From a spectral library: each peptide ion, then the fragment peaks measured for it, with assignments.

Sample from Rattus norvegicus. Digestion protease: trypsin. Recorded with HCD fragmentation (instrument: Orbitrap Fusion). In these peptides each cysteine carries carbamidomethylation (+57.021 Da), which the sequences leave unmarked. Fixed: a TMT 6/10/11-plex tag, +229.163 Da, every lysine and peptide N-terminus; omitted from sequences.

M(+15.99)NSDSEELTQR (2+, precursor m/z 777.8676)
154.061 <97>
158.093 <162> y1-17
173.150 <90>
175.119 <636> y1
176.160 <72>
181.598 <264>
186.153 <71>
188.160 <109>
199.072 <62>
217.082 <97>
227.103 <60>
230.114 <128>
230.171 <890> cleaved tag
248.180 <89>
268.141 <92>
269.125 <96>
285.213 <162>
286.152 <139> y2-17
303.178 <192> y2
313.208 <141>
330.234 <81>
346.125 <79> internal SEE
352.161 <74>
356.215 <128>
373.242 <329>
376.278 <86>
377.207 <61> b1
387.200 <185> y3-17
404.226 <132> y3
427.251 <116> b2-64
486.289 <88>
517.311 <349> y4
629.312 <534> b4-64
646.354 <218> y5
698.332 <93>
700.366 <61>
701.347 <60>
710.352 <592>
716.342 <124> b5-64
723.857 <78>
736.864 <79>
745.871 <999> precursor-64^2
775.395 <106> y6
787.399 <122>
817.391 <97>
844.418 <64> y7-18
845.387 <399> b6-64
862.429 <700> y7
946.435 <199>
974.430 <566> b7-64
977.458 <73> y8
1031.458 <66>
1032.461 <164>
1064.489 <151> y9
1087.514 <172> b8-64
1133.514 <81>
1170.548 <64>
1178.531 <174> y10
1261.567 <132>
1318.593 <71>
1332.608 <139>
1335.616 <179>
1336.616 <204>
1786.921 <60>
Certainty: 0.99

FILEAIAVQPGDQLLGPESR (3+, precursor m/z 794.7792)
143.118 <48>
155.081 <35> internal PG
157.133 <19>
158.092 <23> y1-17
175.119 <68> y1
199.108 <20> internal PE-28
208.108 <20>
209.092 <28> internal PE-18
227.103 <26> internal PE
228.134 <23> internal VQ
230.170 <103> cleaved tag
244.093 <23> internal DQ
245.124 <20> y2-17
262.151 <174> y2
270.108 <125> internal PGD
284.124 <26> internal GPE
287.135 <68>
301.114 <22> internal GDQ
349.244 <48> a1
353.146 <20>
366.729 <56>
370.173 <42>
377.239 <189> b1
380.157 <30>
381.141 <40>
398.167 <143> internal QPGD
402.247 <53>
462.329 <52> a2
466.230 <25>
471.220 <48> y4-17
483.256 <66>
488.247 <74> y4
490.323 <297> b2
509.199 <27>
511.251 <66> internal PGDQL
528.242 <66> y5-17
545.268 <246> y5
575.413 <22> a3
596.341 <29>
603.408 <264> b3
624.335 <20> internal PGDQLL
639.826 <20> y12-18^2
641.326 <20> y6-17
658.352 <146> y6
704.455 <61> a4
732.450 <776> b4
771.437 <65> y7
775.492 <73> a5
802.485 <18>
803.487 <999> b5
881.484 <30> y8-18
882.471 <53> y8-17
888.576 <39> a6
899.495 <169> y8
916.571 <250> b6
987.608 <226> b7
1014.522 <39> y9
1071.543 <77> y10
1086.677 <34> b8
1150.586 <24> y11-18
1151.575 <23> y11-17
1168.595 <420> y11
1279.630 <54> y12-17
1296.654 <19> y12
Certainty: 0.99

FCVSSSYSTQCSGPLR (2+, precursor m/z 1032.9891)
120.081 <58> imm(F)
133.043 <64> imm(C(cam))
136.075 <77> imm(Y)
138.055 <90>
158.092 <52> y1-17
175.119 <179> y1
176.159 <66>
181.591 <68>
183.149 <133>
186.153 <106>
188.159 <114>
209.139 <57>
211.144 <46>
226.118 <123>
228.171 <50>
230.114 <57>
230.170 <999> cleaved tag
232.111 <98>
237.134 <68>
248.181 <384>
316.218 <58>
337.151 <46>
344.213 <207>
347.182 <46>
349.245 <123> a1
368.229 <166> y3-17
376.277 <51>
377.239 <241> b1
403.728 <97>
417.725 <153>
425.251 <107> y4-17
442.278 <85> y4
446.260 <67>
474.269 <46>
494.298 <108>
504.336 <44>
509.275 <202> a2
529.312 <45> y5
531.288 <62>
537.270 <308> b2
541.330 <55>
569.325 <150>
586.350 <42>
608.344 <105> a3
636.339 <46> b3
669.389 <80>
697.384 <260>
723.371 <102> b4
782.406 <53> a5
810.404 <63> b5
817.401 <46> y7
834.444 <44>
869.440 <55> a6
879.425 <97> b6-18
897.432 <76> b6
955.542 <111>
1005.480 <78> y9
1006.516 <44>
1060.500 <61> b7
1147.531 <55> b8
1168.541 <43> y10
1255.578 <43> y11
1342.611 <42> y12
1429.642 <59> y13
Certainty: 0.99

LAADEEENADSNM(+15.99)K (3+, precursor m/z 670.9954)
141.066 <49>
157.097 <42>
158.092 <41>
170.045 <38>
175.119 <49>
181.061 <39>
185.056 <44>
186.153 <36>
188.159 <52>
226.082 <88>
230.170 <813> cleaved tag
230.176 <42>
241.082 <149> internal EE-18
245.077 <47> internal DE
248.181 <232>
252.098 <44>
259.092 <45> internal EE
270.155 <82>
273.212 <52>
278.668 <50>
285.072 <90>
301.244 <43>
304.162 <37>
313.244 <47>
315.259 <158> a1
322.184 <89>
324.200 <45>
343.255 <290> b1
349.115 <50>
374.120 <46> internal DEE
376.276 <469> y1
386.261 <47>
386.297 <60> a2
414.292 <350> b2
432.230 <61>
457.334 <39> a3
459.313 <262> y2-64
463.309 <78>
485.329 <295> b3
502.356 <45>
503.267 <57>
523.312 <82> y2
528.371 <43>
550.341 <173>
556.329 <52>
573.356 <161> y3-64
574.304 <70>
600.356 <999> b4
637.354 <47> y3
643.362 <51>
647.394 <148>
660.388 <218> y4-64
701.404 <147> a5
724.387 <50> y4
729.399 <583> b5
758.393 <38>
775.415 <183> y5-64
830.446 <147> a6
839.413 <46> y5
846.452 <52> y6-64
858.441 <380> b6
959.489 <68> a7
987.484 <180> b7
1101.527 <47> b8
Certainty: 0.99